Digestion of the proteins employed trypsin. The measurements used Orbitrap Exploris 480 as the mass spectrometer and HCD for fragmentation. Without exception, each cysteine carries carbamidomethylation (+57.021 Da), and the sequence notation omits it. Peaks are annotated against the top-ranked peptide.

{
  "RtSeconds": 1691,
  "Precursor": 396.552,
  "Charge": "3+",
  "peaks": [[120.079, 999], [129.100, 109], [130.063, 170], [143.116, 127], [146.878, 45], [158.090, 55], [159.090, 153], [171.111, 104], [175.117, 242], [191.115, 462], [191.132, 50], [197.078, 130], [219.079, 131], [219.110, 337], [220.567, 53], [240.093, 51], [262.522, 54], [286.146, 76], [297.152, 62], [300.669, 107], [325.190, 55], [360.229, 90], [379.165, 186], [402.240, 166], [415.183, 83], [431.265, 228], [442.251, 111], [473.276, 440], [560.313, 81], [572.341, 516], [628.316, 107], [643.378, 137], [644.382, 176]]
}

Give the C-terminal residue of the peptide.
Arginine, R.

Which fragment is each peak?
175.117: y1+ +R, 360.229: y3+ +GK, 431.265: y4+ +A, 560.313: y5+ +E, 442.251: b3+ +RVW, 628.316: b4+ +W, 158.090: y1-NH3+, 120.079: b2-NH3++, 159.090: imm W

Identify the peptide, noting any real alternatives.
RVWWEAGKR
Confidence in the match: high, 99%
Likely also present: FAVAVQR/2 at m/z 395.73, with 219.110: b2+, 402.240: y3+, 473.276: y4+, 572.341: y5+, 643.378: y6+